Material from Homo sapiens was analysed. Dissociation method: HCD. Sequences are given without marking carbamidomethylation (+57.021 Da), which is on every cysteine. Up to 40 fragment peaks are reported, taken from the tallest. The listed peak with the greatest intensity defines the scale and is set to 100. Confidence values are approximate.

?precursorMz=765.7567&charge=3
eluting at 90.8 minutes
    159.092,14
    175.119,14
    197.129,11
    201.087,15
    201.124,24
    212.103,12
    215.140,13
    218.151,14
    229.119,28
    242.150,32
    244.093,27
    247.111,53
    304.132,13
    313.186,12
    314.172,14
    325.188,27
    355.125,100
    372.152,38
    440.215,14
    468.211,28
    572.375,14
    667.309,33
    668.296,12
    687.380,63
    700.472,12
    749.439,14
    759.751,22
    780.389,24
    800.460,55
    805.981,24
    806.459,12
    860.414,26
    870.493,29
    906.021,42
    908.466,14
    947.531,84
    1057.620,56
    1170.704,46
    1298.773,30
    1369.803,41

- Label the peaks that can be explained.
  201.087	int. AE
201.124	y2-17
218.151	y2
229.119	int. ID
242.150	int. QI
244.093	b2
313.186	int. QIA
314.172	int. IAE
355.125	b3-17
372.152	b3
468.211	b4-17
572.375	y5
667.309	b6-18
668.296	b6-17
700.472	y6
749.439	y13^2+
759.751	p-18^3+
780.389	b7-18
805.981	y14^2+
870.493	y15^2+
906.021	y16^2+
1057.620	y9
1170.704	y10
1298.773	y11
1369.803	y12

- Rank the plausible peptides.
  QDQIAELQAQIDELKLQLAK (99%)

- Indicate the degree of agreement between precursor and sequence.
  Computed m/z 765.7567, giving 0.0 ppm error.

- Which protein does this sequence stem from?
  Myosin-10 (MYH10, P35580), residues 1068 to 1087.

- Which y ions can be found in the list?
  y2, y5, y6, y9, y10, y11, y12, y13, y14, y15 and y16.

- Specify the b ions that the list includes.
  b2 and b3.